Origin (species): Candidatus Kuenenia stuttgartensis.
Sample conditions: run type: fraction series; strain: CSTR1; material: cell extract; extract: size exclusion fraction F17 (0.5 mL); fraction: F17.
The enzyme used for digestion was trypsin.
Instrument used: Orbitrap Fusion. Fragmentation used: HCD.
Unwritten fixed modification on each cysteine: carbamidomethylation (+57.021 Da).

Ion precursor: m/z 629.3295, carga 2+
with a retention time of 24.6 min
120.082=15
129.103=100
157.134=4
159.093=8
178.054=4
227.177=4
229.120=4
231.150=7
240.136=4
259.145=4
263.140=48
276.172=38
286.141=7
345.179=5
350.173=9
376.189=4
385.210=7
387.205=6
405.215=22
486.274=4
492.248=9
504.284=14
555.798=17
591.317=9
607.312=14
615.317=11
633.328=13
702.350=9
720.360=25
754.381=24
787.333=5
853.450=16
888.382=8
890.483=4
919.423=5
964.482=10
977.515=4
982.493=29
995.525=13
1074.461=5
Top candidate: FKEVFKESPF (0.99)
Modifications: none
Molecular formula: C62H88N12O16
Calculated mass: 1256.6441 Da
Mass error: +0.3 ppm
Cleavages seen: 7 of 9
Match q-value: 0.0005
Neutral mass: 1256.644 Da
What each peak is:
- 263.14: y2
- 276.17: b2
- 982.49: y8
- 754.38: y6
- 405.22: b3
- 555.80: y9^2+
- 853.45: y7
- 120.08: F immonium
- 504.28: b4
- 607.31: y5
- 995.53: b8
- 964.48: y8-H2O
- 350.17: y3
- 492.25: int FKES
- 387.21: b3-H2O
- 345.18: int KES
- 259.15: b2-NH3
- 890.48: b7-H2O
- 977.52: b8-H2O
- 229.12: int EV
- 486.27: b4-H2O
- 376.19: int EVF